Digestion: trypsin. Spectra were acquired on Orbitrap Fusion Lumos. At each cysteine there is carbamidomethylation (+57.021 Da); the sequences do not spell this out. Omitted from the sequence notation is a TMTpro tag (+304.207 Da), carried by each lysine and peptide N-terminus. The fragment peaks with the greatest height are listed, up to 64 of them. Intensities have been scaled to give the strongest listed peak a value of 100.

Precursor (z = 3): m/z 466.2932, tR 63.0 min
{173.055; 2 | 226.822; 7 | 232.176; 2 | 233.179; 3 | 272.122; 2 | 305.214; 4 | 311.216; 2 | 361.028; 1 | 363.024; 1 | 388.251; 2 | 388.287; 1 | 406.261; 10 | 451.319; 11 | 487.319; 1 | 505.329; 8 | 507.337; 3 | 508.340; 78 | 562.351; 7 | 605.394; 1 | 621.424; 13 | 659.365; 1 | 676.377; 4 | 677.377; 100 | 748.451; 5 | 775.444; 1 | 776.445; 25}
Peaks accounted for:
451.319 y1 +K
508.340 y2 +G
621.424 y3 +L
311.216 y3 2+
406.261 b1 +T
505.329 b2 +V
562.351 b3 +G
677.377 b4 +D
776.445 b5 +V
487.319 b2-H2O
659.365 b4-H2O
748.451 a5
173.055 int. GD
272.122 int. VGD
305.214 cleaved tag
Candidate: TVGDVLGK
Probability: 0.99
Formula: C50[13C]14H111N11[15N]4O18
Calculated mass: 1395.8583 Da
Error: -0.4 ppm
Matched intensity: 91%
Cleavages seen: 7 of 7
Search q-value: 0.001